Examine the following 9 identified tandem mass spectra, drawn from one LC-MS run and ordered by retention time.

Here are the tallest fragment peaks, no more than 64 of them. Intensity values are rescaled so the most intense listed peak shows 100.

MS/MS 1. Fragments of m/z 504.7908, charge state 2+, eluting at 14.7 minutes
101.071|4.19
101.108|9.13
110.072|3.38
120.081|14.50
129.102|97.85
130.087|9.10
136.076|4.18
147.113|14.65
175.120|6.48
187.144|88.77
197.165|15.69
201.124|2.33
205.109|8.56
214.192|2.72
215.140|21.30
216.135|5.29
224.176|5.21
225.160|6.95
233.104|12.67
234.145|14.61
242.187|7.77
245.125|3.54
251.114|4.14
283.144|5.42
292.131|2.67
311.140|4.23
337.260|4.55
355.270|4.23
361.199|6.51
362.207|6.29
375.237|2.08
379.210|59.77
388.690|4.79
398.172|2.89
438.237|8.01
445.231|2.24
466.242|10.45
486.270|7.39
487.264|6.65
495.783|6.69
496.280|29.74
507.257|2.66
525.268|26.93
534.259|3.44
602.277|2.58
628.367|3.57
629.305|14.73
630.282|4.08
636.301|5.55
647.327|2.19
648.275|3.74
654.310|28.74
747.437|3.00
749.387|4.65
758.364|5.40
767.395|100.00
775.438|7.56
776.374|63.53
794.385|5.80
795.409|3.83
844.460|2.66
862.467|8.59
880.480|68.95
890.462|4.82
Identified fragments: 147.113 y1 +K; 234.145 y2 +S; 438.237 y4 +GF; 525.268 y5 +S; 654.310 y6 +E; 767.395 y7 +L; 880.480 y8 +L; 242.187 b2 +KL; 355.270 b3 +L; 628.367 b6 +ESG; 775.438 b7 +F; 862.467 b8 +S; 129.102 y1-H2O; 130.087 y1-NH3; 216.135 y2-H2O; 507.257 y5-H2O; 636.301 y6-H2O; 749.387 y7-H2O; 224.176 b2-H2O; 225.160 b2-NH3; 337.260 b3-H2O; 844.460 b8-H2O; 101.108 a1; 214.192 a2; 747.437 a7; 495.783 precursor-H2O^2; 496.280 precursor-NH3^2; 292.131 internal SGF; 120.081 F immonium
Match: KLLESGFSK (99%)
Cleavages seen: 8 of 8; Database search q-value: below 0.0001

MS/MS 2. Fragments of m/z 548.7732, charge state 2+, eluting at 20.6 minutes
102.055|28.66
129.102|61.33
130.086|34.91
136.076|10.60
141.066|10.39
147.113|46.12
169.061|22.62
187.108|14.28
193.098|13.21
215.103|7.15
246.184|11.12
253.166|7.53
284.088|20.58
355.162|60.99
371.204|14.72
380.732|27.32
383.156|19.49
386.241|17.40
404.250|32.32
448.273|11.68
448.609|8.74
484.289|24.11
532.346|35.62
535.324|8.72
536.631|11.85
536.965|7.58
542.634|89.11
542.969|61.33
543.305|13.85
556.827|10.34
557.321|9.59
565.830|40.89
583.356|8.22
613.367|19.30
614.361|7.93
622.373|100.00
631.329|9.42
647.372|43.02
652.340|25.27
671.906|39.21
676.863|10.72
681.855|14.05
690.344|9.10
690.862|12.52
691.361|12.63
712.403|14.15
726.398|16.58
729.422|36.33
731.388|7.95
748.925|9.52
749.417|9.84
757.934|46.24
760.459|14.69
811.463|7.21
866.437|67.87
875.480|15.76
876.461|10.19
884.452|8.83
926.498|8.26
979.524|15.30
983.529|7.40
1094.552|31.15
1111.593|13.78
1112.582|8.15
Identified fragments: 147.113 y1 +K; 690.344 y6; 876.461 y8 +SV; 129.102 y1-H2O; 130.086 y1-NH3; 193.098 a2; 136.076 Y immonium
Match: GYSVMVDTPK (90%)
Cleavages seen: 3 of 9; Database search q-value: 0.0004

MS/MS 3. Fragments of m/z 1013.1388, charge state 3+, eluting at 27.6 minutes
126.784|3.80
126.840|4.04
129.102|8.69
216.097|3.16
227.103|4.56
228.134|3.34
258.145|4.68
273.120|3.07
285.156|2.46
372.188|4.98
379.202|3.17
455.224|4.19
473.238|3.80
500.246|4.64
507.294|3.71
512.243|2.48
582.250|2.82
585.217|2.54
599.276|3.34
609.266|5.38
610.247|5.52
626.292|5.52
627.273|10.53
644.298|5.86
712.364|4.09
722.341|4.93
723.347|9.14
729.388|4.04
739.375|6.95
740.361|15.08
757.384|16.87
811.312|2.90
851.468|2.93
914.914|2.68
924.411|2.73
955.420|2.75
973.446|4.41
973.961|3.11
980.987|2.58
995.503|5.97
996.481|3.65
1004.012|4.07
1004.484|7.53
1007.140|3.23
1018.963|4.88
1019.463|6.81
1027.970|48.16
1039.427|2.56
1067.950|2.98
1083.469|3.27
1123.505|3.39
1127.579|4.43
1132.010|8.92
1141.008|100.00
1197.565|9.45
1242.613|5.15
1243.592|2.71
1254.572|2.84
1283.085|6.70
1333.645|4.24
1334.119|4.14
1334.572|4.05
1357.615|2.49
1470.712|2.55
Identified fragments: 379.202 y3 +TMK; 507.294 y4 +K; 851.468 y7 +KSE; 1127.579 y9 +FE; 1242.613 y10 +D; 1357.615 y11 +D; 1470.712 y12 +L; 914.914 y15^2 +NED; 1027.970 y17^2 +PE; 1141.008 y19^2 +PE; 1197.565 y20^2 +I; 1254.572 y21^2 +N; 1283.085 y22^2 +G; 258.145 b3 +SGL; 372.188 b4 +N; 473.238 b5 +T; 644.298 b7 +GN; 757.384 b8 +I; 129.102 y1-H2O; 1018.963 y17-H2O^2; 1019.463 y17-NH3^2; 1083.469 y18-H2O^2; 1132.010 y19-H2O^2; 455.224 b5-H2O; 512.243 b6-H2O; 626.292 b7-H2O; 627.273 b7-NH3; 739.375 b8-H2O; 740.361 b8-NH3; 729.388 a8; 1007.140 precursor-H2O^3; 216.097 internal NT; 227.103 internal PE; 228.134 internal LN; 273.120 internal NTG; 285.156 internal GLN; 585.217 internal PENED
Match: SGLNTGNIPEPENEDLDDFEKSEKTMK (99%)
Cleavages seen: 15 of 26; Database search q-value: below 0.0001

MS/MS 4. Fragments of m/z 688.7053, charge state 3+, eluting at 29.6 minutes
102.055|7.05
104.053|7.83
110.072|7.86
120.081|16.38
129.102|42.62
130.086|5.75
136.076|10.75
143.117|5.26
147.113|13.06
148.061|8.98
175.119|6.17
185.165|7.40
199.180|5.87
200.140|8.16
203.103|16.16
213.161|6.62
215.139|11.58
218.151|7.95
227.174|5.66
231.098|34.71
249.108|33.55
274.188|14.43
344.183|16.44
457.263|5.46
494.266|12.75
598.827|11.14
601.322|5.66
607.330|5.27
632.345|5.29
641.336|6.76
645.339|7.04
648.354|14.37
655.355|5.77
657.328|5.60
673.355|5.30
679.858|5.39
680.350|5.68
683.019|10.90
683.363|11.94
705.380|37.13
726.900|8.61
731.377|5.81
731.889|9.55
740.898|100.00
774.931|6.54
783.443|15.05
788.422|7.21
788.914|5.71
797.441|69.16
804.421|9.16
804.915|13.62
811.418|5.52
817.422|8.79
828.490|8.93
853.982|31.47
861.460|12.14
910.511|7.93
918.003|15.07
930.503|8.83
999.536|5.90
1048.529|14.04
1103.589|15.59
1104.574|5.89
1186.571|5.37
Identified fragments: 147.113 y1 +K; 218.151 y2 +A; 494.266 y4 +FE; 1048.529 y9; 804.421 y13^2; 231.098 b2 +TE; 344.183 b3 +L; 457.263 b4 +L; 129.102 y1-H2O; 130.086 y1-NH3; 200.140 y2-H2O; 999.536 b8-NH3; 598.827 b10-H2O^2; 203.103 a2; 683.019 precursor-NH3^3; 102.055 E immonium; 110.072 H immonium; 120.081 F immonium; 804.915 y13^2+i
Match: TELLFFKHPTQVEFEAK (90%)
Cleavages seen: 7 of 16; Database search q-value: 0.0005

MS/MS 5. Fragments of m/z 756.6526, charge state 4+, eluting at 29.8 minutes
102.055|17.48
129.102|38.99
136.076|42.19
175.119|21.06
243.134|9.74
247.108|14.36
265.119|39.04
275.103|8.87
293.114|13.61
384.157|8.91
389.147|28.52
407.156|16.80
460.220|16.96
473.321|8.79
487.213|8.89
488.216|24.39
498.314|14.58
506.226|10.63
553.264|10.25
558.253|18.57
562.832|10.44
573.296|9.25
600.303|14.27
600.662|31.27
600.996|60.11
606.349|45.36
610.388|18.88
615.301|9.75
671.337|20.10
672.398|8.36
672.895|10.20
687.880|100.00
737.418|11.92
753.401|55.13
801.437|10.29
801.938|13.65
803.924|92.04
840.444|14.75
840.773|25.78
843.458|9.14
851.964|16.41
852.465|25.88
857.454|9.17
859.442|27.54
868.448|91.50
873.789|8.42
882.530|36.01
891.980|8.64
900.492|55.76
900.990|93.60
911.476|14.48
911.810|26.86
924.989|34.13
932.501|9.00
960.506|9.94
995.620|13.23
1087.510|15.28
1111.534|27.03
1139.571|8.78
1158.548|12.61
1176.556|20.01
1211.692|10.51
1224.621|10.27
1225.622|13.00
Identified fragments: 175.119 y1 +R; 932.501 y7; 672.398 y11^2; 801.437 y13^2 +EE; 851.964 y14^2 +T; 900.492 y15^2 +P; 600.662 y15^3; 384.157 b3 +YGY; 1111.534 b9; 1224.621 b10 +I; 843.458 y14-NH3^2; 891.980 y15-NH3^2; 102.055 E immonium; 136.076 Y immonium; 600.996 y15^3+i; 672.895 y11^2+i; 801.938 y13^2+i; 852.465 y14^2+i; 900.990 y15^2+i; 1225.622 b10+i
Match: YGYILKDEEIPTEEGIIKKEQVSWR (90%)
Cleavages seen: 8 of 24; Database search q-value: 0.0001

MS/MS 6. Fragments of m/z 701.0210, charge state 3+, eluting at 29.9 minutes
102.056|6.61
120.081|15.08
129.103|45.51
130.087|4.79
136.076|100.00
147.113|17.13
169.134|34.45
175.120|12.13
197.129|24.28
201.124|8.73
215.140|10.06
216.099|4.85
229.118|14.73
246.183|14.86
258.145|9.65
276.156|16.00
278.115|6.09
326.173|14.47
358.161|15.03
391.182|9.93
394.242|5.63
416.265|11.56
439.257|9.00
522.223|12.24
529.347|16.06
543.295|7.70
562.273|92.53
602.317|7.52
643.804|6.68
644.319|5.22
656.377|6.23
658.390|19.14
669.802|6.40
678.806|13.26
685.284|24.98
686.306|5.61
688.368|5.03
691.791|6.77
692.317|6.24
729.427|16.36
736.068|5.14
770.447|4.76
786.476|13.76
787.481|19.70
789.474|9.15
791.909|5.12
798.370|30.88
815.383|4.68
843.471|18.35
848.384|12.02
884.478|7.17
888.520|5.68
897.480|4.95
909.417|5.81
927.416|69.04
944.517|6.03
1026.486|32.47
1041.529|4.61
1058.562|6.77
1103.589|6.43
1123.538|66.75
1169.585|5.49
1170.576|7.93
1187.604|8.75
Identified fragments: 175.120 y1 +R; 416.265 y3 +IQ; 529.347 y4 +I; 658.390 y5 +E; 729.427 y6 +A; 843.471 y7 +N; 944.517 y8 +T; 1058.562 y9 +N; 1187.604 y10 +E; 229.118 b2 +LD; 358.161 b3 +E; 815.383 b7; 1041.529 y9-NH3; 1169.585 y10-H2O; 1170.576 y10-NH3; 201.124 a2; 102.056 E immonium
Match: LDEIENTVENTNAEIIQR (99%)
Cleavages seen: 12 of 17; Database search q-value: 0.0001
Likely interfering peptide: GGYPVELYMDEK, charge 2, m/z 700.83; its peaks: 147.113 y1; 276.156 y2; 278.115 b3; 391.182 y3; 522.223 y4; 685.284 y5; 798.370 y6; 927.416 y7; 1026.486 y8; 1123.538 y9

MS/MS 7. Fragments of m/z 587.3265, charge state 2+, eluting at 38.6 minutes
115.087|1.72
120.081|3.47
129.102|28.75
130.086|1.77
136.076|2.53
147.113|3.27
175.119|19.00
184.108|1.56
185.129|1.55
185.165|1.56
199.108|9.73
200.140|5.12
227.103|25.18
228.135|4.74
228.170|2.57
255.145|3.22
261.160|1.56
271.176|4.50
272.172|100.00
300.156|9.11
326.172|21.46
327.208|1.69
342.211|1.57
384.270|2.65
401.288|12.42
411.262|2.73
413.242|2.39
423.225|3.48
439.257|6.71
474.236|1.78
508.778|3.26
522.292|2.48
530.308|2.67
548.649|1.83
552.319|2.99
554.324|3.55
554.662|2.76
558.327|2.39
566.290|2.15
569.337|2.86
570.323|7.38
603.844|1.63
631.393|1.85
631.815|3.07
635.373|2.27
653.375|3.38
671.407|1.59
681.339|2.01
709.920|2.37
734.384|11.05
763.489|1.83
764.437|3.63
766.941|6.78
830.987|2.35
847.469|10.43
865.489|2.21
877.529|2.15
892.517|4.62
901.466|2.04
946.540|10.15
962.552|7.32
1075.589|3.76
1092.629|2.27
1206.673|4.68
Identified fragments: 175.119 y1 +R; 401.288 y3 +LL; 631.393 y5 +VM; 865.489 y7 +SF; 962.552 y8 +P; 530.308 y9^2 +P; 271.176 y2-NH3; 184.108 a2; 120.081 F immonium
Match: NPPSFVMLLR (90%)
Cleavages seen: 6 of 9; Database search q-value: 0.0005

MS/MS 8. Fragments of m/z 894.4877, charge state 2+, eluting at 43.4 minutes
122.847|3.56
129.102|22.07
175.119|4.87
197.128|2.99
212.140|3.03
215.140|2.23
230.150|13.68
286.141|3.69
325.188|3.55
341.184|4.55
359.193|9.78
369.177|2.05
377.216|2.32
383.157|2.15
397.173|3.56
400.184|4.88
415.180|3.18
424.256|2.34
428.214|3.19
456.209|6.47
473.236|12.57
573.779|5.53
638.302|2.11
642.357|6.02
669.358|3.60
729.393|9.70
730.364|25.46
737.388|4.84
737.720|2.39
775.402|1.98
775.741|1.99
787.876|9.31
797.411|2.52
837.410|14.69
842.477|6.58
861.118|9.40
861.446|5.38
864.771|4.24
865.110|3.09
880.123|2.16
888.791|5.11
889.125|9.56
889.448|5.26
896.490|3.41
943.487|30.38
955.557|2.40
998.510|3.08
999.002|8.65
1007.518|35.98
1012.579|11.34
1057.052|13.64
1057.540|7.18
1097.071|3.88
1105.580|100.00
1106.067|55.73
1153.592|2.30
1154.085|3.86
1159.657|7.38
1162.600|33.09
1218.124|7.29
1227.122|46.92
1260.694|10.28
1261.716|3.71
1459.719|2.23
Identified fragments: 175.119 y1 +R; 642.357 y5; 729.393 y6 +S; 842.477 y7 +L; 955.557 y8 +L; 1012.579 y9 +G; 1159.657 y10 +F; 1260.694 y11 +T; 415.180 b4; 397.173 b4-H2O; 215.140 a2
Match: EIGDITFGLLSPEQIR (90%)
Cleavages seen: 9 of 15; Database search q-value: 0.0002
Likely interfering peptide: TKENPVQVLVDALENSGPREETTR, charge 3, m/z 894.80; its peaks: 230.150 b2; 359.193 b3; 377.216 y3; 473.236 b4; 669.358 b6; 797.411 b7; 896.490 b8; 1459.719 y13

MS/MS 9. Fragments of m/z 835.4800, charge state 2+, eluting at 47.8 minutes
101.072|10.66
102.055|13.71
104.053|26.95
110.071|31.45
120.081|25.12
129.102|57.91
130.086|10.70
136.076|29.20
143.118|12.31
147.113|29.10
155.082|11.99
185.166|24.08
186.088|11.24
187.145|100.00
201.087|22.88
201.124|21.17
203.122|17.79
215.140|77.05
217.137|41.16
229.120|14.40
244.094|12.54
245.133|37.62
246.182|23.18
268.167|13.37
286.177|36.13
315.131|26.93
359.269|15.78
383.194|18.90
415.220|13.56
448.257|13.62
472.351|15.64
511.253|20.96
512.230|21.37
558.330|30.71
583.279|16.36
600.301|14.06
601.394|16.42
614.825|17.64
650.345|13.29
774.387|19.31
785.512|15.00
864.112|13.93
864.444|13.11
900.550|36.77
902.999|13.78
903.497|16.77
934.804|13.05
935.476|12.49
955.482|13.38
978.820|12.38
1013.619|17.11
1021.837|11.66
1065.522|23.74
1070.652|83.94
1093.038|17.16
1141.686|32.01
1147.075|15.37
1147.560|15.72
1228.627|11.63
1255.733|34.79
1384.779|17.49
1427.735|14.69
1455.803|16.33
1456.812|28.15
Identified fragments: 147.113 y1 +K; 246.182 y2 +V; 359.269 y3 +L; 472.351 y4 +I; 601.394 y5 +E; 785.512 y7 +AI; 900.550 y8 +D; 1013.619 y9 +L; 1070.652 y10 +G; 1141.686 y11 +A; 1255.733 y12 +N; 1384.779 y13 +E; 1455.803 y14 +A; 215.140 b2 +TL; 286.177 b3 +A; 415.220 b4 +E; 600.301 b6 +NA; 129.102 y1-H2O; 130.086 y1-NH3; 268.167 b3-H2O; 511.253 b5-H2O; 512.230 b5-NH3; 583.279 b6-NH3; 187.145 a2; 186.088 internal NA; 201.087 internal AE; 201.124 internal LD-CO; 229.120 internal LD; 244.094 internal EN; 315.131 internal AEN; 102.055 E immonium; 1456.812 y14+i
Match: TLAENAGLDAIEILVK (99%)
Cleavages seen: 13 of 15; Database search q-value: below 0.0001

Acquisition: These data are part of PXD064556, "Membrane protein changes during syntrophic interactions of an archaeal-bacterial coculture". Organisms in this study: Nitratidesulfovibrio vulgaris str. Hildenborough and Methanococcus maripaludis S2. Experimental condition: treatment: monoculture; material: whole cells; medium: CCMA medium, anaerobic, 37 °C; time: stationary phase. Digestion protease: trypsin. Spectra from Orbitrap Exploris 480, fragmentation method HCD.